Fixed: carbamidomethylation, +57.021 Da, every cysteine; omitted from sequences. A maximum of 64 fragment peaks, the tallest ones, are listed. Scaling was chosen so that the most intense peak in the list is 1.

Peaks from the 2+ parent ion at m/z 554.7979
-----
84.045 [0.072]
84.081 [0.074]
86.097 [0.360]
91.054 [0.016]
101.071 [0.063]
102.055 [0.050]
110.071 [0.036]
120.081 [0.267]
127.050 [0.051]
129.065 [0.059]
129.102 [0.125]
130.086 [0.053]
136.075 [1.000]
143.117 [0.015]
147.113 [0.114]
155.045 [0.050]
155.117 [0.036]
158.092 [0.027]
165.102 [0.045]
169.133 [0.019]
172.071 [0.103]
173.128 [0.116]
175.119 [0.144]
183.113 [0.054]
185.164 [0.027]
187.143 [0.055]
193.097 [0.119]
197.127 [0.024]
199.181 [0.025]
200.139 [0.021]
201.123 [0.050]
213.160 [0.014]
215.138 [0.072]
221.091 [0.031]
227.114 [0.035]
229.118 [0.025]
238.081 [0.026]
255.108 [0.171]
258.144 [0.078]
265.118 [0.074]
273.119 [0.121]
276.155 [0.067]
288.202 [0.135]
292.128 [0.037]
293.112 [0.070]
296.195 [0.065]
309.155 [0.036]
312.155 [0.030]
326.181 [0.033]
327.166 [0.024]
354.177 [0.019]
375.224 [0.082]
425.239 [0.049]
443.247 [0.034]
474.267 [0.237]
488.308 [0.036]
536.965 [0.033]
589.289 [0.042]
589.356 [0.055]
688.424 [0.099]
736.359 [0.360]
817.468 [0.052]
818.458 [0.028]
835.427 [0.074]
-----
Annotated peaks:
  147.113 y_1 +K
  276.155 y_2 +E
  375.224 y_3 +V
  488.308 y_4 +L
  589.356 y_5 +T
  688.424 y_6 +V
  817.468 y_7 +E
  129.065 b_2 +AG
  292.128 b_3 +Y
  129.102 y_1-H2O
  130.086 y_1-NH3
  258.144 y_2-H2O
  101.071 a_2
  443.247 internal EVTL
  84.045 immonium E-H2O
  84.081 immonium K-NH3
  86.097 immonium L/I
  102.055 immonium E
  136.075 immonium Y
What it could be:
1. AGYEVTLVEK: 0.99
Calculated mass: 1107.5812 Da
Explained intensity: 45%
Cleavages seen: 8 of 9
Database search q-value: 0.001
Source protein: Adenylylsulfate reductase-associated electron transfer protein QmoB (CDV28_102127, A0A521G4R0)
Position in protein: 159-168

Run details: Species of origin: Candidatus Electronema. Metaproteomics of freshwater sediment enriched in the cable bacterium Candidatus Electronema sp. GS, used to support genome-based models of sulfide oxidation, carbon fixation and long-distance electron transport. Lysate aliquots were solubilized in water or 20–100% formic acid to depolymerize resistant proteins before label-free proteomics. The sample: material: freshwater sediment enrichment lysate. Protease: trypsin. Acquisition was done on Q Exactive. Multiply charged fragments may be listed at their singly charged m/z, since the data were charge-deconvoluted.